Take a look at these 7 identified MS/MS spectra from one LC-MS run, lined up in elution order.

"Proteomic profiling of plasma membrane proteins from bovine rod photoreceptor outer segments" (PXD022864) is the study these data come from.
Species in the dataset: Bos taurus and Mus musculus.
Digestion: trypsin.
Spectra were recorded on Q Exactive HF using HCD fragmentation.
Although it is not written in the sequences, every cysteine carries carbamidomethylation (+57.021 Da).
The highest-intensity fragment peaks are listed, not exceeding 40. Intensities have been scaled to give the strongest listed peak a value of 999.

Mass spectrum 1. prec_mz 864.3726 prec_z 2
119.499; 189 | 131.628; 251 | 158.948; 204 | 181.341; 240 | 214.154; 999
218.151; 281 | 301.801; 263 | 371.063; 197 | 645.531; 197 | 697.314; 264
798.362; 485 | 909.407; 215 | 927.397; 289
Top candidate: ISDNNEQETSNYDAK - 0.90
Modifications: none
Molecular formula: C69H106N20O32
Monoisotopic mass: 1726.7282 Da
Precursor error: +1.4 ppm
Neutral mass: 1726.731 Da
Matched peaks:
218.151	y2
697.314	y6
798.362	y7
909.407	y8-H2O
927.397	y8

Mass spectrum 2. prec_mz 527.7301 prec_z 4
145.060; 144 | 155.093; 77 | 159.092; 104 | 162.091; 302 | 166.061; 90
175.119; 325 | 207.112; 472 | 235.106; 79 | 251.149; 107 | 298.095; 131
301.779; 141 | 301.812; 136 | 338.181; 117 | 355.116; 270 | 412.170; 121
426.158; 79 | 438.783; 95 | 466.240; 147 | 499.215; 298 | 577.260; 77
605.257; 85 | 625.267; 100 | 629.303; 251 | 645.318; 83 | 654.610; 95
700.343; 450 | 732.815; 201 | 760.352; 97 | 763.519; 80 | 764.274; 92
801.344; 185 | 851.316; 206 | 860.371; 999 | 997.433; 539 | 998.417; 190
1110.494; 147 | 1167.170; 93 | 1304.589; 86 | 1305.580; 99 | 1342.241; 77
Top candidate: FSGSQHCGHIHCAYQYR - 0.99
Modifications: only the fixed ones
Molecular formula: C90H126N30O26S2
Monoisotopic mass: 2106.8901 Da
Precursor error: +0.6 ppm
Neutral mass: 2106.891 Da
Matched peaks:
145.060	internal SG
175.119	y1
207.112	a2
235.106	b2
251.149	internal HI
298.095	internal HC
338.181	y2
355.116	internal HCG
426.158	internal QHC
466.240	y3
499.215	y7++
577.260	y13+++
625.267	y15+++
629.303	y4
700.343	y5
732.815	y11++
801.344	y12++
860.371	y6
997.433	y7
1110.494	y8
1304.589	y10

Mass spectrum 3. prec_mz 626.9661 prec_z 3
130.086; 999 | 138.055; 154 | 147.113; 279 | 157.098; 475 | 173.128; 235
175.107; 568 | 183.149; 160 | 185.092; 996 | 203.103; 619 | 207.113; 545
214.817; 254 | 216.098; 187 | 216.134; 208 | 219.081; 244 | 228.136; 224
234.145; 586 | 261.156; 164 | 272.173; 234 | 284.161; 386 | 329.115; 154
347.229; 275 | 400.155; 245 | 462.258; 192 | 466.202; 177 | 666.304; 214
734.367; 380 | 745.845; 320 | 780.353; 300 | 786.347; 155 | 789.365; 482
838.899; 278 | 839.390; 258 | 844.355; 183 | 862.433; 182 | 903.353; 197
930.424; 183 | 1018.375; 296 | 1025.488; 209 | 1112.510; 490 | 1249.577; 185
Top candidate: TTVSGPSHSYQGSQDLSK - 0.99
Modifications: none
Molecular formula: C78H123N23O31
Monoisotopic mass: 1877.8755 Da
Precursor error: +0.5 ppm
Neutral mass: 1877.876 Da
Matched peaks:
130.086	y1-NH3
147.113	y1
175.107	a2
185.092	b2-H2O
203.103	b2
216.098	internal SQ
216.134	y2-H2O
234.145	y2
284.161	b3-H2O
347.229	y3
462.258	y4
734.367	y7
745.845	y14++
780.353	y15-H2O++
789.365	y15++
838.899	y16++
862.433	y8
1025.488	y9
1112.510	y10
1249.577	y11

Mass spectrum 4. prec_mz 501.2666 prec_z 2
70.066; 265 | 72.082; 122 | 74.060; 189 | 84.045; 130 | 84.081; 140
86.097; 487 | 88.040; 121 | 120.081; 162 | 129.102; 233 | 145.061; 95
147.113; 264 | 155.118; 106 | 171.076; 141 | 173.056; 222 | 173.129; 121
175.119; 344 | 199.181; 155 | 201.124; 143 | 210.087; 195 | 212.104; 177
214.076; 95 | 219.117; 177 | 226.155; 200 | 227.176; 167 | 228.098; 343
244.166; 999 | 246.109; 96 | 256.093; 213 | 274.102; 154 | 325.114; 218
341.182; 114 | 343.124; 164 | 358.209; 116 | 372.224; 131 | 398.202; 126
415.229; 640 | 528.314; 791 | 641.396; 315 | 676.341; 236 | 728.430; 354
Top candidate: DGTSLLGNPK - 0.99
Modifications: none
Molecular formula: C42H72N12O16
Monoisotopic mass: 1000.5189 Da
Precursor error: -0.3 ppm
Neutral mass: 1000.519 Da
Matched peaks:
70.066	imm. P
74.060	imm. T
84.081	imm. K-NH3
86.097	imm. L/I
88.040	a1
129.102	y1-H2O
145.061	a2
147.113	y1
173.056	b2
173.129	internal SL-CO
199.181	internal LL-CO
201.124	internal SL
212.104	internal NP
226.155	y2-H2O
227.176	internal LL
244.166	y2
246.109	a3
256.093	b3-H2O
274.102	b3
341.182	y3-NH3
343.124	b4-H2O
358.209	y3
398.202	y4-NH3
415.229	y4
528.314	y5
641.396	y6
728.430	y7

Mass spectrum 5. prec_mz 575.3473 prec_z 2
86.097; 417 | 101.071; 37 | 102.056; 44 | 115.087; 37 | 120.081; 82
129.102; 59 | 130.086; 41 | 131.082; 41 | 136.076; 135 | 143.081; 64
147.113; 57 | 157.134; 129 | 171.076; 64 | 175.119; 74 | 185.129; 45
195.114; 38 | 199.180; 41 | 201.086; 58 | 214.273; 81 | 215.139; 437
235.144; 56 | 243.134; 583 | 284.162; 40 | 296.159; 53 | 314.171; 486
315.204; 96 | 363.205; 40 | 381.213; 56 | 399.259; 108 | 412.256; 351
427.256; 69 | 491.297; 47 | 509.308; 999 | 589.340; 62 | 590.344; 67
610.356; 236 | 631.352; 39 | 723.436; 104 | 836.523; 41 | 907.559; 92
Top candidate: LEAIITPPPAK - 0.99
Modifications: none
Molecular formula: C54H92N12O15
Monoisotopic mass: 1148.6805 Da
Precursor error: -0.4 ppm
Neutral mass: 1148.680 Da
Matched peaks:
86.097	imm. L/I
102.056	imm. E
129.102	y1-H2O
130.086	y1-NH3
147.113	y1
157.134	internal AI-CO
185.129	internal AI
195.114	internal PP
201.086	internal EA
215.139	a2
243.134	b2
296.159	b3-H2O
314.171	b3
315.204	y3
363.205	internal PPPA
399.259	a4
412.256	y4
427.256	b4
509.308	y5
610.356	y6
723.436	y7
836.523	y8
907.559	y9

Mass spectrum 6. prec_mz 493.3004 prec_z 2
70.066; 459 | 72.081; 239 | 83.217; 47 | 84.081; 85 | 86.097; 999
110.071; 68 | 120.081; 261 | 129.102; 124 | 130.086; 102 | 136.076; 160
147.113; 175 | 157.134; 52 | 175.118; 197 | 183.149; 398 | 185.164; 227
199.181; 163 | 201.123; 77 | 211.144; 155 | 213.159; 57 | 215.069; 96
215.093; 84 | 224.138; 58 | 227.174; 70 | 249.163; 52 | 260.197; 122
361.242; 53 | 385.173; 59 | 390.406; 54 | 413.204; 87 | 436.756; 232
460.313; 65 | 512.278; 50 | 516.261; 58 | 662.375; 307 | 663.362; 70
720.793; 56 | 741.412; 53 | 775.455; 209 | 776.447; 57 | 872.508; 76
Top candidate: LPLSDVTIK - 0.99
Modifications: none
Molecular formula: C45H80N10O14
Monoisotopic mass: 984.5855 Da
Precursor error: +0.7 ppm
Neutral mass: 984.586 Da
Matched peaks:
70.066	imm. P
72.081	imm. V
84.081	imm. K-NH3
86.097	imm. L/I
129.102	y1-H2O
130.086	y1-NH3
147.113	y1
183.149	a2
201.123	internal LS
211.144	b2
260.197	y2
361.242	y3
413.204	internal PLSD
436.756	y8++
460.313	y4
662.375	y6
775.455	y7
872.508	y8

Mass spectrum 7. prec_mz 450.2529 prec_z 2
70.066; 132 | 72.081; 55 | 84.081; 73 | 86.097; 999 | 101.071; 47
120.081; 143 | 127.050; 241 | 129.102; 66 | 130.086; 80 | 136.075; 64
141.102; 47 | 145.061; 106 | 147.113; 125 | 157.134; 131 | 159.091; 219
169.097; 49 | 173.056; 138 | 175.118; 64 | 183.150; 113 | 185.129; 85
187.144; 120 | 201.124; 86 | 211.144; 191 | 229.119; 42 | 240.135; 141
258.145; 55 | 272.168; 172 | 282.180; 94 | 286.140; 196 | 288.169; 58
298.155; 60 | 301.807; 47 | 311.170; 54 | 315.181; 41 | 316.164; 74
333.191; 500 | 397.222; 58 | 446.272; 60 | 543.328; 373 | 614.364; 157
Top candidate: GDLAPLWK - 0.99
Modifications: none
Molecular formula: C43H66N10O11
Monoisotopic mass: 898.4913 Da
Precursor error: -0.0 ppm
Neutral mass: 898.491 Da
Matched peaks:
70.066	imm. P
84.081	imm. K-NH3
86.097	imm. L/I
129.102	y1-H2O
130.086	y1-NH3
141.102	internal AP-CO
145.061	a2
147.113	y1
157.134	internal LA-CO
159.091	imm. W
169.097	internal AP
173.056	b2
183.150	internal PL-CO
185.129	internal LA
201.124	internal DL-CO
211.144	internal PL
229.119	internal DL
258.145	a3
272.168	y4++
282.180	internal LAP
286.140	b3
315.181	y2-H2O
316.164	y2-NH3
333.191	y2
397.222	internal PLW
446.272	y3
543.328	y4
614.364	y5